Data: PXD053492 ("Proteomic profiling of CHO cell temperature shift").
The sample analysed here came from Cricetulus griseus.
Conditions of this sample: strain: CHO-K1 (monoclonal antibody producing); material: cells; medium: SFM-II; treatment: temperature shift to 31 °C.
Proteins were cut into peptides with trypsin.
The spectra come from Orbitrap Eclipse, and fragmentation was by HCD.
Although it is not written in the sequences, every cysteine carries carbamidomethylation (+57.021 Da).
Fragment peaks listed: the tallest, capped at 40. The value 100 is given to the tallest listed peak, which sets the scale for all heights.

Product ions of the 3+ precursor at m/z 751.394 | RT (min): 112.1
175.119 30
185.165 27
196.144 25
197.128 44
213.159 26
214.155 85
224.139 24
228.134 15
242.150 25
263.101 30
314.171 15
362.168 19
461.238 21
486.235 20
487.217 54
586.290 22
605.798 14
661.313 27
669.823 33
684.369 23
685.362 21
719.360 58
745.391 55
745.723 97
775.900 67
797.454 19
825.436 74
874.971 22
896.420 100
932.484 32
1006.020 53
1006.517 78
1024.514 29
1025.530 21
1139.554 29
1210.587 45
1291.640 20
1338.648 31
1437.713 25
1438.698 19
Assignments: y1 +R (175.119), y7 (896.420), y8 +K (1024.514), y9 +D (1139.554), y10 +A (1210.587), y10²⁺ (605.798), y11 +Q (1338.648), y11²⁺ (669.823), y12 +V (1437.713), y12²⁺ (719.360), y13²⁺ +I (775.900), y14²⁺ +V (825.436), y15²⁺ +V (874.971), y16²⁺ +D (932.484), y17²⁺ +F (1006.020), b2 +QL (242.150), y8-H2O (1006.517), y11-NH3²⁺ (661.313), b2-H2O (224.139), b4-H2O (486.235), b4-NH3 (487.217), b5-NH3 (586.290), b6-H2O (684.369), b6-NH3 (685.362), b7-H2O (797.454), a2 (214.155), prec-H2O³⁺ (745.391), prec-NH3³⁺ (745.723), int(VI-CO) (185.165), int(VI) (213.159), int(VQ) (228.134), int(FD) (263.101), int(DVV) (314.171), int(FDV) (362.168), int(FDVV) (461.238)
Shortlist:
* QLFDVVIVQADKPNFFTDR	0.99
PTMs: none
Formula: C104H158N26O30
Explained intensity: 91%
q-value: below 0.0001
From protein: 5'-nucleotidase domain containing 2 (Nt5dc2, A0A8C2QP27)
Position in protein: 322-340
Organism: Cricetulus griseus